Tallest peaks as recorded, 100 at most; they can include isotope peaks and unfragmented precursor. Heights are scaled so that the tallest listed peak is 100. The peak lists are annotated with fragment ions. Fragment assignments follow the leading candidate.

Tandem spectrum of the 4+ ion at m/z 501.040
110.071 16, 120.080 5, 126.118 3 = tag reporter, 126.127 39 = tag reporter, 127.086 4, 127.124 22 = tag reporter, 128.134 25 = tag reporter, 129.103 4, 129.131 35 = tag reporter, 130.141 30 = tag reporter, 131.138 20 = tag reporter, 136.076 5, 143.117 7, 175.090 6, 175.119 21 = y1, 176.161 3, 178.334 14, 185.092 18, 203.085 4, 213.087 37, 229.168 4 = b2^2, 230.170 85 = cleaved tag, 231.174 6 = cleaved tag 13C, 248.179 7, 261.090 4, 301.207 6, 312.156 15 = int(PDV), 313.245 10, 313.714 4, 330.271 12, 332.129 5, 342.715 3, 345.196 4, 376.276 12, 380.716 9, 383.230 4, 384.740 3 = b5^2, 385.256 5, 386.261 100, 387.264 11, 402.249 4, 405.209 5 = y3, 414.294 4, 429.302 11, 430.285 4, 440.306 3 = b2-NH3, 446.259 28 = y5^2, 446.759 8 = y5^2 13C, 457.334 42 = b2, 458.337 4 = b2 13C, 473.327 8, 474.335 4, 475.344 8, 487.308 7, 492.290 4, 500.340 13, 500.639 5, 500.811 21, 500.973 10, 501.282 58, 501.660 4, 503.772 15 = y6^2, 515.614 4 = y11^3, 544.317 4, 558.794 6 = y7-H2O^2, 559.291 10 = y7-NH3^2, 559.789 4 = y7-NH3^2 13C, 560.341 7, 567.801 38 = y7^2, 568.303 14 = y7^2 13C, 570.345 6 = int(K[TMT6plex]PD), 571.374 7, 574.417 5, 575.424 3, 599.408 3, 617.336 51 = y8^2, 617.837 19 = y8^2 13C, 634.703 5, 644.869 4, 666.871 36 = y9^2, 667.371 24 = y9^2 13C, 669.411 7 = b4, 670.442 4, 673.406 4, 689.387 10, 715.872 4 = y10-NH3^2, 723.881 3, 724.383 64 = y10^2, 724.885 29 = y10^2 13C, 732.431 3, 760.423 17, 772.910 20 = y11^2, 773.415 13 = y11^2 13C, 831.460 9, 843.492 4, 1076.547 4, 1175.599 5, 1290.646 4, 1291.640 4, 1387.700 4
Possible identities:
- VK[TMT6plex]PDVVQDK[TMT6plex]ETER, almost certain
Mods: a TMT 6/10/11-plex tag on K2 and a TMT 6/10/11-plex tag on K9
Matched intensity: 56%
Bond coverage: 9 of 12
Source protein: RRP15-like protein (RRP15, Q9Y3B9)
Position in protein: 148-160
Species: Homo sapiens

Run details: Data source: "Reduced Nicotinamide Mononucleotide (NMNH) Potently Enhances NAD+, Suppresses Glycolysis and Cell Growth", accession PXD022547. This one is from Homo sapiens. Conditions of this sample: material: cultured cells. The protease used was trypsin. Spectra were recorded on Orbitrap Fusion Lumos using HCD fragmentation.